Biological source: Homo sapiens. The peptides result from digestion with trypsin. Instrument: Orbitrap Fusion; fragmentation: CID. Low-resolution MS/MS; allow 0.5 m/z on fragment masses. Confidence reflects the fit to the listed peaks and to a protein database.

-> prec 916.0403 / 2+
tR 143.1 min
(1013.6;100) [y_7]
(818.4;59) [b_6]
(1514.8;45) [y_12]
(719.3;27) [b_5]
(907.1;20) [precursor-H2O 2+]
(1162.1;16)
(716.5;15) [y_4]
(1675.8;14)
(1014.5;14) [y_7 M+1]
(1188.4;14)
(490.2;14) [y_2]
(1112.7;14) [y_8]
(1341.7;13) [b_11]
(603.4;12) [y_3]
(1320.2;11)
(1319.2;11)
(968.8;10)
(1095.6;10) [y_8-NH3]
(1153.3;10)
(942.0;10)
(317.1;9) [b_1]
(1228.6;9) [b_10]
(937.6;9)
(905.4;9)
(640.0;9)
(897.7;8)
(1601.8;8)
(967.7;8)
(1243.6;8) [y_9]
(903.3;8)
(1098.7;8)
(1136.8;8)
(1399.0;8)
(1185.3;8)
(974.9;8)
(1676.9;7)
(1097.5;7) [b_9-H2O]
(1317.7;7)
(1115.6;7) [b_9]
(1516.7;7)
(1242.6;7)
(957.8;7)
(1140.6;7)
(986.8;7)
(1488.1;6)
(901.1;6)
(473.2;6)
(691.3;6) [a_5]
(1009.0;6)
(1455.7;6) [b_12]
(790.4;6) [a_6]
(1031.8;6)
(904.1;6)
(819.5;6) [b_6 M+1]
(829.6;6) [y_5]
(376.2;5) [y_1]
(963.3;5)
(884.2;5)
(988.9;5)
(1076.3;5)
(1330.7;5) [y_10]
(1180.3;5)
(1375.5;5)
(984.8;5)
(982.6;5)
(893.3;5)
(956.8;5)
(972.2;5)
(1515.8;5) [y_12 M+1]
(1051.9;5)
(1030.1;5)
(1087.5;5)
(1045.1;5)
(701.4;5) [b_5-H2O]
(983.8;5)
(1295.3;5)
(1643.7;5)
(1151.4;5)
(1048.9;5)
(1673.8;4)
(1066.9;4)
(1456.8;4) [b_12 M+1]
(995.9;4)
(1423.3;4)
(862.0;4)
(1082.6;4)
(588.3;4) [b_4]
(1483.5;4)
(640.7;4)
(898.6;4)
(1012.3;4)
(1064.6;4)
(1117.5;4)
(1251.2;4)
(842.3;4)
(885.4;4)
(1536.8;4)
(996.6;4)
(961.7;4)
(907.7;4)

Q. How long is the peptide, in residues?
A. Peptide length = 13 residues.

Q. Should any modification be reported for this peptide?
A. Yes. To be listed: a TMT 6/10/11-plex tag on the N-terminus and a TMT 6/10/11-plex tag on K13.

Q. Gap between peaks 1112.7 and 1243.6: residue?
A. The match is methionine (M): gap 130.9, residue mass 131.0.

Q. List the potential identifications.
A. (tmt)-SPSSMVPSILINK(tmt)
Posterior probability: 99%